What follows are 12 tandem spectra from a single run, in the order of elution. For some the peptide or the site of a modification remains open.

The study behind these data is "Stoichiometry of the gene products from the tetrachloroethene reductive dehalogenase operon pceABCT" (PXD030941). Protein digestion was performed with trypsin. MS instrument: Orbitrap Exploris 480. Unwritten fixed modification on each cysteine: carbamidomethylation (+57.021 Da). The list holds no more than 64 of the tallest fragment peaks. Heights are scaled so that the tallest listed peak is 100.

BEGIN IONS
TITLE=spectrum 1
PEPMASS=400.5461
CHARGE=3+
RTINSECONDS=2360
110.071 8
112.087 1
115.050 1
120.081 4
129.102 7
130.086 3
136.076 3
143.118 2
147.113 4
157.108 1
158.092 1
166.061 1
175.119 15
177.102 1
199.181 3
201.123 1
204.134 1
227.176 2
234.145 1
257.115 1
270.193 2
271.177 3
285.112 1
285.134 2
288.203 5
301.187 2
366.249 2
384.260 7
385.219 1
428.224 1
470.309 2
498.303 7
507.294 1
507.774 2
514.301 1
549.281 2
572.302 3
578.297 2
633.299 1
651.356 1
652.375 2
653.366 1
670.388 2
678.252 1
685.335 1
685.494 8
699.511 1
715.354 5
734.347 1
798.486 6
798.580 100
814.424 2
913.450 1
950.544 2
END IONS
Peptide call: GGASLVHGVQM(ox)K
Confidence: very likely
Mass error: +3.0 ppm
Precursor neutral mass: 1198.616 Da
Fragment matches:
- immonium H, 110.071
- b2, 115.050
- y1-H2O, 129.102
- y1-NH3, 130.086
- y1, 147.113
- a3, 158.092
- y9^2, 507.774
- y5-CH4SO, 514.301
- y5, 578.297
- y6-CH4SO, 651.356
- y6, 715.354
- y7, 814.424
- y9-CH4SO, 950.544
Another precursor seems to contribute: RDILPGK, charge 2, m/z 399.75; its peaks: y2 204.134, y3 301.187, b3 385.219, b4 498.303, b6 652.375

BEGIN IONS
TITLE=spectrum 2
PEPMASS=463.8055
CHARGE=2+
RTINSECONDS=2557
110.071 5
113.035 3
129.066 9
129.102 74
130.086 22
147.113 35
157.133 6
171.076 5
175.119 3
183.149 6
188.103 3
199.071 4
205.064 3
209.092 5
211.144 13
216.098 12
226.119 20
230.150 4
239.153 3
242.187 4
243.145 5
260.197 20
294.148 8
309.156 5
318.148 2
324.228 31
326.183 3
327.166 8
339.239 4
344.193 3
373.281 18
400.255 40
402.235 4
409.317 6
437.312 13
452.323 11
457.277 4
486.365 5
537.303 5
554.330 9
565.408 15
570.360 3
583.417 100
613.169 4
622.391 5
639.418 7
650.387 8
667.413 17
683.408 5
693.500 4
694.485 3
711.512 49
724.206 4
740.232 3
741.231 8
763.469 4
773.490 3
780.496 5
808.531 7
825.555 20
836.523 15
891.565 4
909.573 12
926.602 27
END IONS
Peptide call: TNKPILLK
Confidence: near certain
Mass error: +0.4 ppm
Precursor neutral mass: 925.596 Da
Fragment matches:
- y1-H2O, 129.102
- y1-NH3, 130.086
- y1, 147.113
- internal PI-CO, 183.149
- a2, 188.103
- b2-NH3, 199.071
- internal PI, 211.144
- b2, 216.098
- y2-H2O, 242.187
- internal NK, 243.145
- y2, 260.197
- internal PIL, 324.228
- b3-H2O, 326.183
- b3-NH3, 327.166
- internal KPI, 339.239
- b3, 344.193
- y3, 373.281
- internal PILL, 437.312
- internal KPIL, 452.323
- y4, 486.365
- b5-NH3, 537.303
- b5, 554.330
- y5, 583.417
- a6, 639.418
- b6-NH3, 650.387
- b6, 667.413
- y6-NH3, 694.485
- y6, 711.512
- b7-NH3, 763.469
- b7, 780.496
- y7-NH3, 808.531
- y7, 825.555
- precursor, 926.602

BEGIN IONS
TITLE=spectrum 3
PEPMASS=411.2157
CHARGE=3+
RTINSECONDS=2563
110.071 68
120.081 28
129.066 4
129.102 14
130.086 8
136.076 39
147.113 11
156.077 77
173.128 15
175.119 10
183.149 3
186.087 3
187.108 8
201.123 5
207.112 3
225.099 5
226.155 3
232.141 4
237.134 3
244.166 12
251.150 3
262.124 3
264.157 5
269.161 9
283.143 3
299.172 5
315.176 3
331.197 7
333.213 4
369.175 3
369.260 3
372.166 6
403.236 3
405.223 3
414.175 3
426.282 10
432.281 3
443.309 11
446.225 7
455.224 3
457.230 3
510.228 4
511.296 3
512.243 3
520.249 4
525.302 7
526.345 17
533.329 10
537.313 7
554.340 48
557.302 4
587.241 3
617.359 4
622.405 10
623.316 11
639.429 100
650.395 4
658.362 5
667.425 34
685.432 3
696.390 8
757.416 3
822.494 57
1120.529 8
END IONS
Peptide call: FSHVTTIDSPK
Confidence: near certain
Mass error: +0.7 ppm
Precursor neutral mass: 1230.625 Da
Fragment matches:
- immonium H, 110.071
- immonium F, 120.081
- y1-H2O, 129.102
- y1-NH3, 130.086
- y1, 147.113
- a2, 207.112
- y2-H2O, 226.155
- y2, 244.166
- y3, 331.197
- b3, 372.166
- y4, 446.225

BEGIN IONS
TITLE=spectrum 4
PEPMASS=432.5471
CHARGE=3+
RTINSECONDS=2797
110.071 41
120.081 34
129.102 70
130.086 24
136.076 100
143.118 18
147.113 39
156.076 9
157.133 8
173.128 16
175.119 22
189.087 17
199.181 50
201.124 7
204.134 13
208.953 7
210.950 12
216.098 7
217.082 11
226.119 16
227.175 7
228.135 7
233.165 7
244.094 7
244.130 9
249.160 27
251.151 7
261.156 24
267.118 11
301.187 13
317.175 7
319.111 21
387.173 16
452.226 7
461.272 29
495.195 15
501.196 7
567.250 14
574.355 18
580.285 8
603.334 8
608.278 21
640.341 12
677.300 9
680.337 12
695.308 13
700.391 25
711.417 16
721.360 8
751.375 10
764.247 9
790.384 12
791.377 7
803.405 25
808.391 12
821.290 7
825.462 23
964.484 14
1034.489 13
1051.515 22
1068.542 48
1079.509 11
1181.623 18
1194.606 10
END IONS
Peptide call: YISEYDAHLGK
Confidence: very likely
Mass error: +0.1 ppm
Precursor neutral mass: 1294.619 Da
Fragment matches:
- immonium H, 110.071
- y1-H2O, 129.102
- y1-NH3, 130.086
- immonium Y, 136.076
- y1, 147.113
- y2, 204.134
- a2, 249.160
- y6, 640.341
- y7, 803.405
Another precursor seems to contribute: LLNENHISINK, charge 3, m/z 432.24; its peaks: b2 227.175, y2 261.156, y4 461.272, y5 574.355, y6 711.417, b6 721.360, y7 825.462, y9 1068.542, y10 1181.623

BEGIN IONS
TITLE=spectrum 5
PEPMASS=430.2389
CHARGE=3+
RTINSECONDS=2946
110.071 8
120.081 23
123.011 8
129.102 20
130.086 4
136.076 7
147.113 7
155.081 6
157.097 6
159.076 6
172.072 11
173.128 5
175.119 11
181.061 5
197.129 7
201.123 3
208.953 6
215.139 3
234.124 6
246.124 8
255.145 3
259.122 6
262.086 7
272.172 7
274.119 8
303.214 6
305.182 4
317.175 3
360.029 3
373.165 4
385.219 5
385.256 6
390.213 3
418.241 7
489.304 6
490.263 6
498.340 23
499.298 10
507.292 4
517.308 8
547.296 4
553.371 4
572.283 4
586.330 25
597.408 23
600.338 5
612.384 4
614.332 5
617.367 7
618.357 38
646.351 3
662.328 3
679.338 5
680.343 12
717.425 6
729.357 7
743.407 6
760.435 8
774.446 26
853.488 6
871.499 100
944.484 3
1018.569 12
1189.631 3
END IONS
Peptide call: VGNFPGVTVDRK
Confidence: near certain
Mass error: +1.0 ppm
Precursor neutral mass: 1287.695 Da
Fragment matches:
- immonium F, 120.081
- a2, 129.102
- y1-NH3, 130.086
- y1, 147.113
- internal PG, 155.081
- b2, 157.097
- internal GN, 172.072
- internal VT-CO, 173.128
- internal VT, 201.123
- y2, 303.214
- y3, 418.241
- y4-H2O, 499.298
- y4, 517.308
- b6, 572.283
- y5, 618.357
- y6, 717.425
- y7, 774.446
- y8-H2O, 853.488
- y8, 871.499
- y9, 1018.569
- y11, 1189.631

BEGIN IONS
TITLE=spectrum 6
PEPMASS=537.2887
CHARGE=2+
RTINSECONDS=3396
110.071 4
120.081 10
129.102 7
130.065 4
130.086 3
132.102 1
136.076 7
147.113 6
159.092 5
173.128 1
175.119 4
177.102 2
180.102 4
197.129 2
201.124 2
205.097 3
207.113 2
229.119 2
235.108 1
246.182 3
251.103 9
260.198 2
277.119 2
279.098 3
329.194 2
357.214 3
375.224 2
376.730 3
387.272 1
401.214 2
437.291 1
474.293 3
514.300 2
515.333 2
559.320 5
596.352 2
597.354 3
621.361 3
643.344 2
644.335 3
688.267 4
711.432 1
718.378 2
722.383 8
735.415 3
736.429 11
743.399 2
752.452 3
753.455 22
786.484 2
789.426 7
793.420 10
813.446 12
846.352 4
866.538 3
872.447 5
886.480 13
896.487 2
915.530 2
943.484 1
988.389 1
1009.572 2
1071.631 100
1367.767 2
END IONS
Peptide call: LM(ox)GLEIPER
Confidence: very likely
Mass error: +3.9 ppm
Precursor neutral mass: 1072.563 Da
Fragment matches:
- y1, 175.119
- b2-CH4SO, 197.129
- y3, 401.214
- y4, 514.300
- y5, 643.344
- y7, 813.446
- y8-CH4SO, 896.487

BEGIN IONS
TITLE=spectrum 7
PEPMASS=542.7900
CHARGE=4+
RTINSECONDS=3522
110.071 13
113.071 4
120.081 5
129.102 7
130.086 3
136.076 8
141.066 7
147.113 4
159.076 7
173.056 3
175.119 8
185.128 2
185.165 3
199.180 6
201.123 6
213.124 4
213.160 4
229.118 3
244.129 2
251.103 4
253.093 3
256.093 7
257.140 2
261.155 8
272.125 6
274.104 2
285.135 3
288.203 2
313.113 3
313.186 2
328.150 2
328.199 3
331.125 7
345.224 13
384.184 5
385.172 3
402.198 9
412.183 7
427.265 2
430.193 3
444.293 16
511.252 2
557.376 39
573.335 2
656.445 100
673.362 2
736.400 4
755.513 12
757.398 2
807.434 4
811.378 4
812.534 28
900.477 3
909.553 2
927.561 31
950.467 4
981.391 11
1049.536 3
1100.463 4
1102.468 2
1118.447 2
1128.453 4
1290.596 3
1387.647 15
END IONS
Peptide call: LIDLLEEHGVVGGYEGSKPR
Confidence: toss-up
Precursor neutral mass: 2167.131 Da
Fragment matches:
- immonium H, 110.071
- immonium Y, 136.076
- y1, 175.119
- a2, 199.180
- y6, 673.362
- y9, 950.467
- y10, 1049.536
Another precursor seems to contribute: GTDGVVLVGIR, charge 2, m/z 543.32; its peaks: b2 159.076, b3 274.104, y2 288.203, b4 331.125, y3 345.224, b5 430.193, y4 444.293, y5 557.376, y6 656.445, y7 755.513, y8 812.534, y9 927.561

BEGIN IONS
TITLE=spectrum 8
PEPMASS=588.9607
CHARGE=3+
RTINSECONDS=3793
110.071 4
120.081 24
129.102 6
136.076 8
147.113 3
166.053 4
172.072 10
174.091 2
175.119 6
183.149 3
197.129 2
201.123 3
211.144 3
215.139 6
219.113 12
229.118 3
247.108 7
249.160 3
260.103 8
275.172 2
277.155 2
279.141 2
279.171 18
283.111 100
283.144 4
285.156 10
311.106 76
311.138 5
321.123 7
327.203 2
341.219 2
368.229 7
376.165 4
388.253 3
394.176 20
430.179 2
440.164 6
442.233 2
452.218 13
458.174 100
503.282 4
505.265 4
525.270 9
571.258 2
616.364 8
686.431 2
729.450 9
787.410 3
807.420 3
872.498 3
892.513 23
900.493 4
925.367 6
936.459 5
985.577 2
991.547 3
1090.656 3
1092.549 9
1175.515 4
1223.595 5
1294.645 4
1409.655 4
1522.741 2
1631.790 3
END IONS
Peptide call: EILDAMGVEFKEPMR
Confidence: very likely
Mass error: +0.9 ppm
Precursor neutral mass: 1763.860 Da
Fragment matches:
- immonium F, 120.081
- y1, 175.119
- a2, 215.139
- y6, 807.420
- y7, 936.459
- y9, 1092.549
- y10, 1223.595
- y12, 1409.655
- y13, 1522.741
Another precursor seems to contribute: NGIYIIDLQK, charge 2, m/z 588.83; its peaks: y1 147.113, b2 172.072, y2 275.172, b3 285.156, y3 388.253, y4 503.282, y5 616.364, y6 729.450, y7 892.513

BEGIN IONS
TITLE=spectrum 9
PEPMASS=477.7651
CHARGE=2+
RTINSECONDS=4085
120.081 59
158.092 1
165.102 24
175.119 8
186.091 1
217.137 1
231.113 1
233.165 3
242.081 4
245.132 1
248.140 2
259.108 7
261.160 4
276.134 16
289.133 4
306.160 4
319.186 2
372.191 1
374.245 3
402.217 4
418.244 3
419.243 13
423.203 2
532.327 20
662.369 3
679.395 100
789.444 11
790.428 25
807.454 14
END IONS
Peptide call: FQFILMR
Confidence: near certain
Mass error: -0.0 ppm
Precursor neutral mass: 953.516 Da
Fragment matches:
- immonium F, 120.081
- y1-NH3, 158.092
- y1, 175.119
- internal LM-CO, 217.137
- internal FI-CO, 233.165
- internal LM, 245.132
- a2, 248.140
- b2-NH3, 259.108
- internal FI, 261.160
- b2, 276.134
- y2-NH3, 289.133
- y2, 306.160
- internal FIL, 374.245
- y3-NH3, 402.217
- y3, 419.243
- b3, 423.203
- y4, 532.327
- y5-NH3, 662.369
- y5, 679.395
- y6-NH3, 790.428
- y6, 807.454

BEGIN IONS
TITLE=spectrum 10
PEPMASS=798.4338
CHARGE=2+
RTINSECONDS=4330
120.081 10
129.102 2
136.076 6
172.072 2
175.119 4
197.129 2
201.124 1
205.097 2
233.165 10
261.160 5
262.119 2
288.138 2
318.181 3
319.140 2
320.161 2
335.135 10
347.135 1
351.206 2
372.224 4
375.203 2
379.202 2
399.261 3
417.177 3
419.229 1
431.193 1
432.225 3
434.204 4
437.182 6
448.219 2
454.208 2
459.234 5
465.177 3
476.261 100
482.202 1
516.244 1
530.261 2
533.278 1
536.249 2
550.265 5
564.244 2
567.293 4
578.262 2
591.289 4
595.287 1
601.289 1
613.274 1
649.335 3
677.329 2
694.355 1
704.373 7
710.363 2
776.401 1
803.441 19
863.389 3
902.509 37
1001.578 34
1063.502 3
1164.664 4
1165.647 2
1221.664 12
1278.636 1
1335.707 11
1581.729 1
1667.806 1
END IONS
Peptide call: LFNGYVVVIDPGFR
Confidence: near certain
Mass error: +1.4 ppm
Precursor neutral mass: 1594.853 Da
Fragment matches:
- immonium F, 120.081
- immonium Y, 136.076
- internal NG, 172.072
- y1, 175.119
- a2, 233.165
- b2, 261.160
- internal FN, 262.119
- internal FNG, 319.140
- internal GYV, 320.161
- internal NGY, 335.135
- b3, 375.203
- internal DPGF, 417.177
- internal GYVV, 419.229
- b4, 432.225
- internal NGYV, 434.204
- y4-NH3, 459.234
- y4, 476.261
- internal FNGY, 482.202
- a5, 567.293
- b5-NH3, 578.262
- y5, 591.289
- b5, 595.287
- b6-NH3, 677.329
- b6, 694.355
- y6, 704.373
- b7-NH3, 776.401
- y7, 803.441
- y8, 902.509
- y9, 1001.578
- y11, 1221.664
- y12, 1335.707
Another precursor seems to contribute: GFIITSIFDNDPQK, charge 2, m/z 797.91; its peaks: b2 205.097, b3 318.181, y3 372.224, y7 863.389, y9 1063.502

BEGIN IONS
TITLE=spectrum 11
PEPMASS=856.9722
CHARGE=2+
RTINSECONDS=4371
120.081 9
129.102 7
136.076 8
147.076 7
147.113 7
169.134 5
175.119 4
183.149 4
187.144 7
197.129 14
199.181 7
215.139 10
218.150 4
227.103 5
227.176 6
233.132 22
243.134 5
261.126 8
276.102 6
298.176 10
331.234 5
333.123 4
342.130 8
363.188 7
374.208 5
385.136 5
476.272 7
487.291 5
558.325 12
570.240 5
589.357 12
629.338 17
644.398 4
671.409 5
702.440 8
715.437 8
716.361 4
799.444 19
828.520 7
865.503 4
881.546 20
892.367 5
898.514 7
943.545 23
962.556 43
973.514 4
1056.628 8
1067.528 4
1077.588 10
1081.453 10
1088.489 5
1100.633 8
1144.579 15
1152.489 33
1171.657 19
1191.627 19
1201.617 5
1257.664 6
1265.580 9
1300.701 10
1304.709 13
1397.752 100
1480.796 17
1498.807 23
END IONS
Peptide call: ITTPEDLDLAEAILAK
Confidence: near certain
Mass error: +3.2 ppm
Precursor neutral mass: 1711.930 Da
Fragment matches:
- y1-H2O, 129.102
- y1, 147.113
- a2, 187.144
- b2-H2O, 197.129
- b2, 215.139
- y2, 218.150
- b3-H2O, 298.176
- y3, 331.234
- internal PED, 342.130
- internal PEDLD, 570.240
- y6, 644.398
- y7, 715.437
- y8, 828.520
- y9, 943.545
- y10, 1056.628
- y11, 1171.657
- y12, 1300.701
- y13, 1397.752
- y14-H2O, 1480.796
- y14, 1498.807

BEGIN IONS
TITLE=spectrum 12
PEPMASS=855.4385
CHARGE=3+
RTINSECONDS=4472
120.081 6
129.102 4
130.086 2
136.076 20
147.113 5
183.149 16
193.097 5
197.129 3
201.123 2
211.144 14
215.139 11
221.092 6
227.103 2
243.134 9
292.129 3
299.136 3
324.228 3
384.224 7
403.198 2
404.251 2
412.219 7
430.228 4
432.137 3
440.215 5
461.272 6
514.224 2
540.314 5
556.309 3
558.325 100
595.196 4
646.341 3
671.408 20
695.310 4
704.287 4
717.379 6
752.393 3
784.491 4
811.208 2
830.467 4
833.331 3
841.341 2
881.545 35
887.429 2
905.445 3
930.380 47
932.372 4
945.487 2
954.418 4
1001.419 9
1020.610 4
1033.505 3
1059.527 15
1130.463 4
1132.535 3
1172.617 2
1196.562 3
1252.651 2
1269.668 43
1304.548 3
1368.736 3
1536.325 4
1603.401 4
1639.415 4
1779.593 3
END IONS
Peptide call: GYAPLPEGFTYVPINDLAQLEEK
Confidence: near certain
Mass error: +3.5 ppm
Precursor neutral mass: 2563.294 Da
Fragment matches:
- immonium F, 120.081
- y1-H2O, 129.102
- y1-NH3, 130.086
- immonium Y, 136.076
- y1, 147.113
- a2, 193.097
- b2, 221.092
- b3, 292.129
- internal PIND, 440.215
- y5, 646.341
- y6, 717.379
- y7, 830.467
- y8, 945.487
- b10, 1033.505
- y9, 1059.527
- y10, 1172.617
- b11, 1196.562
- y11-NH3, 1252.651
- y11, 1269.668
- y12, 1368.736